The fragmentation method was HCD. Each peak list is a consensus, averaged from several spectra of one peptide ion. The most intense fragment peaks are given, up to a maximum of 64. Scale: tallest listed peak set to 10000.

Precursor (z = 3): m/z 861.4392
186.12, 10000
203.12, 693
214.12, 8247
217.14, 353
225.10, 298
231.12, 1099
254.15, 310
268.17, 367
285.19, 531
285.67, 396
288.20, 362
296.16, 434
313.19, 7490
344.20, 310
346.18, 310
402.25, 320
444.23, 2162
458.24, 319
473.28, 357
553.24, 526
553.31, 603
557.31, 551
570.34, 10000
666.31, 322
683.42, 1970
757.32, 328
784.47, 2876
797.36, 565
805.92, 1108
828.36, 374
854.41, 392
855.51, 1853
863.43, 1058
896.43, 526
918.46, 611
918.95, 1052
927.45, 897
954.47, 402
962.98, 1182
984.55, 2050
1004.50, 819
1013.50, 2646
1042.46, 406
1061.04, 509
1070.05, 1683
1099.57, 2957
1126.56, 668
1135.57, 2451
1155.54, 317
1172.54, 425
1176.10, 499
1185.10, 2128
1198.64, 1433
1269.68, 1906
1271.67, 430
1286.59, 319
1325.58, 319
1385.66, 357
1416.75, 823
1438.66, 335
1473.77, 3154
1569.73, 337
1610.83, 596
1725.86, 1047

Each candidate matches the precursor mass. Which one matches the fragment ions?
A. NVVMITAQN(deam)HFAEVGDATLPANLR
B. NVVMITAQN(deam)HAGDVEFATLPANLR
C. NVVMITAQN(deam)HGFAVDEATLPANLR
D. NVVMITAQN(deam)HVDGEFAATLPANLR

Select C (NVVMITAQN(deam)HGFAVDEATLPANLR). Compare the matched b and y ions: 23 for A, 23 for B, 27 for C and 23 for D.

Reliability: very high, 99%
Assignments: 186.12 (a2) | 203.12 (internal VM-CO) | 214.12 (b2) | 231.12 (internal VM) | 285.19 (a3) | 285.67 (y5 2+) | 288.20 (y2) | 296.16 (b3-NH3) | 313.19 (b3) | 344.20 (internal VMI) | 346.18 (internal MIT) | 402.25 (y3) | 444.23 (b4) | 473.28 (y4) | 553.31 (y5-NH3) | 557.31 (b5) | 570.34 (y5) | 683.42 (y6) | 784.47 (y7) | 805.92 (y15 2+) | 855.51 (y8) | 863.43 (y16 2+) | 918.46 (y17-H2O 2+) | 918.95 (y17-NH3 2+) | 954.47 (b9-H2O) | 962.98 (y18 2+) | 984.55 (y9) | 1004.50 (y19-H2O 2+) | 1013.50 (y19 2+) | 1061.04 (y20-H2O 2+) | 1070.05 (y20 2+) | 1099.57 (y10) | 1126.56 (y21-H2O 2+) | 1135.57 (y21 2+) | 1176.10 (y22-H2O 2+) | 1185.10 (y22 2+) | 1198.64 (y11) | 1269.68 (y12) | 1416.75 (y13) | 1473.77 (y14) | 1610.83 (y15) | 1725.86 (y16)